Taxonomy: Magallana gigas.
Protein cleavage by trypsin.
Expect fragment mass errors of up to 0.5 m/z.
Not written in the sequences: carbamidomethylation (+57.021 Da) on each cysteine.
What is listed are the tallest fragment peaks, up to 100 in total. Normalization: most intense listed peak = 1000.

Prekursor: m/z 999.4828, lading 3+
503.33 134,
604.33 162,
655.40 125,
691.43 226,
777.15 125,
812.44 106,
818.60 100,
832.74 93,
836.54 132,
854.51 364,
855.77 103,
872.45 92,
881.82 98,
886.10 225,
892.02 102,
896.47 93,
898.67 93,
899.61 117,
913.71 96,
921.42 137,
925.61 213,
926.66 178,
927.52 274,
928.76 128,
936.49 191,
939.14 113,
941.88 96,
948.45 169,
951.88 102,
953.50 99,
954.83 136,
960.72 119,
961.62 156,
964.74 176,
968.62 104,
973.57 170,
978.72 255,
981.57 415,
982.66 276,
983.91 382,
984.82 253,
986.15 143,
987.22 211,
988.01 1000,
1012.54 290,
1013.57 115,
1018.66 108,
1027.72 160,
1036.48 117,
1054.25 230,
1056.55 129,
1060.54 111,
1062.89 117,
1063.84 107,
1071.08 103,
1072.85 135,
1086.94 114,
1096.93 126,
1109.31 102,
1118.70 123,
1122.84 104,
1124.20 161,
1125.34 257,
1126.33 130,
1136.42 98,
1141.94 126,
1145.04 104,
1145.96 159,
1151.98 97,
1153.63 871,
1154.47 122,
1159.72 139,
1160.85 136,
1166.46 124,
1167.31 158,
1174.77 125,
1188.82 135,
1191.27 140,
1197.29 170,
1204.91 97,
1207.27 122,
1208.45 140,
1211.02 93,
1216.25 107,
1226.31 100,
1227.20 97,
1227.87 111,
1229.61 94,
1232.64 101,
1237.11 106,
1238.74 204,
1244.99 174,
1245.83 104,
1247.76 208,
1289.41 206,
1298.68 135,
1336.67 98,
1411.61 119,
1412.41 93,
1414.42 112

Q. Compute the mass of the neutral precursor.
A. 2995.427 Da [(m/z − 1.00728) × 3].

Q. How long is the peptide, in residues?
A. Number of residues: 28.

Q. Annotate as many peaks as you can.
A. 503.33 = y4; 604.33 = y5 +T; 691.43 = y6 +S; 854.51 = y7 +Y; 925.61 = y8 +A; 1012.54 = y9 +S; 777.15 = b15(2+); 812.44 = b16(2+) +A; 886.10 = b17(2+) +F; 936.49 = b18(2+) +T; 1153.63 = b22(2+); 1197.29 = b23(2+) +S; 983.91 = b19-H2O(2+); 1247.76 = b24(2+) or y23(2+); 1013.57 = y9 M+1

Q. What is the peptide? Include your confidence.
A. AAACEDSAEQLVHVAAFTISAYSTTINR
How sure: confident
Alternative assignments: none in contention